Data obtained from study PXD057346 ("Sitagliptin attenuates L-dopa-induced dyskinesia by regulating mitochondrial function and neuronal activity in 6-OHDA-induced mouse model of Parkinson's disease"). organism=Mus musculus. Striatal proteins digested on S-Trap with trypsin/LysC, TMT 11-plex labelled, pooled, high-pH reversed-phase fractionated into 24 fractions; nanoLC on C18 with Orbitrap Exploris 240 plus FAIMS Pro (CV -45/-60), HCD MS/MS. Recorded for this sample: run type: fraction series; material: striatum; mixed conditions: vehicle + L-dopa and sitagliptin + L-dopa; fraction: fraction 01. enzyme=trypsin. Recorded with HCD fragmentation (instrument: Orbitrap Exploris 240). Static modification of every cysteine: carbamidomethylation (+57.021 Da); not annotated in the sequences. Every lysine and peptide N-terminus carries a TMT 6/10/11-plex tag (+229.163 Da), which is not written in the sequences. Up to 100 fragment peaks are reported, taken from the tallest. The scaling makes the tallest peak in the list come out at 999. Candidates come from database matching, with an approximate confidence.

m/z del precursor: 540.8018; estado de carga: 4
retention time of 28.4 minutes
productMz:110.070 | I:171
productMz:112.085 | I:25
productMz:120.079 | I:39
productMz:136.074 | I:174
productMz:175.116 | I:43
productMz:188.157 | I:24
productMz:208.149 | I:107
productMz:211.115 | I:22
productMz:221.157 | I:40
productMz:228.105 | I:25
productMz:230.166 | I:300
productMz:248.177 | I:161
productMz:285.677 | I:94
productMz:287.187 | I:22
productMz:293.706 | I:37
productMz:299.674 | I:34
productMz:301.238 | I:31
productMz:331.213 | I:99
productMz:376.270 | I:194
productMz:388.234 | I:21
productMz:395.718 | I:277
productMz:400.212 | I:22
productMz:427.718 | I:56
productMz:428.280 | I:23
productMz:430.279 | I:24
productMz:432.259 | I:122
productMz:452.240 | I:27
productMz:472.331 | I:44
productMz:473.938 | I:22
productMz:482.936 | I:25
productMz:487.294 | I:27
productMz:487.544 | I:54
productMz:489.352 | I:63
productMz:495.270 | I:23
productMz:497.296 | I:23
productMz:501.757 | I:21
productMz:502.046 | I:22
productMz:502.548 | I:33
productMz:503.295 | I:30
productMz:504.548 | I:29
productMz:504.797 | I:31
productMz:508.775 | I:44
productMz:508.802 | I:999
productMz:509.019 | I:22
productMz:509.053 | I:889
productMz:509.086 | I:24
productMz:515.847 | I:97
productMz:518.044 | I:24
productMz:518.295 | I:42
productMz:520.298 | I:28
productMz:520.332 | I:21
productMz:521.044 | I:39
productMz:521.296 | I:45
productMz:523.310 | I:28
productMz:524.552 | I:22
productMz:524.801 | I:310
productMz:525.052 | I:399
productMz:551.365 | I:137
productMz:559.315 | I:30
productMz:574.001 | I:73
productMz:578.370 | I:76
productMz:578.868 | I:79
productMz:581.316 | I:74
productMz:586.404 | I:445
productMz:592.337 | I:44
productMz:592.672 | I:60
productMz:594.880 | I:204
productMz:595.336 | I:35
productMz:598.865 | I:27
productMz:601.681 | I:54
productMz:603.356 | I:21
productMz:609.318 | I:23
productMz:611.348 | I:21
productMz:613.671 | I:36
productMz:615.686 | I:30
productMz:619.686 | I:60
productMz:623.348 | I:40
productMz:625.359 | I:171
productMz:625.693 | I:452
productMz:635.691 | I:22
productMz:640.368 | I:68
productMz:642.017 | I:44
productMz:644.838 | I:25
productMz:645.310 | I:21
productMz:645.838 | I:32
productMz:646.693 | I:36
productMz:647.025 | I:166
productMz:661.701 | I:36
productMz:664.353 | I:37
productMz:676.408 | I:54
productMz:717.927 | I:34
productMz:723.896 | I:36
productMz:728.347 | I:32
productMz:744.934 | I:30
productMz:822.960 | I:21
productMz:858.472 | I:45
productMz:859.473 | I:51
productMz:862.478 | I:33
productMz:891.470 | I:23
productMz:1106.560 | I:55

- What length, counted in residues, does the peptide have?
  Residues: 12.

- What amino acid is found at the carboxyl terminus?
  Residue: lysine (K).

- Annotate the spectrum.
  y1 +K 376.270, y2 +L 489.352, y3 +P 586.404, y3^2 293.706, y4^2 +K 472.331, y5^2 +S 515.847, y6^2 +A 551.365, y7^2 +S 594.880, y8^2 +Y 676.408, y11^3 +REM(ox) 595.336, b3-17 645.310, parent-64^4 524.801, imm. R-17 112.085, imm. Y 136.074, tag ion 230.166, parent-64^4 13C 525.052

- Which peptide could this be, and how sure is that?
  M(ox)REM(ox)YSASKPLK
Match probability: 0.99
Runners-up: none

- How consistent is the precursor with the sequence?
  Expected m/z 540.8086; deviation -12.5 ppm.

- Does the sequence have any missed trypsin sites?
  The enzyme failed to cut after R2, giving a count of 1.

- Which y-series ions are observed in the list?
  y1, y2, y3, y4, y5, y6, y7, y8 and y11.

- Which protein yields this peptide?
  Adenosylhomocysteinase (Ahcy, P50247), residues 35 to 46; number of other genes with the same peptide: 2.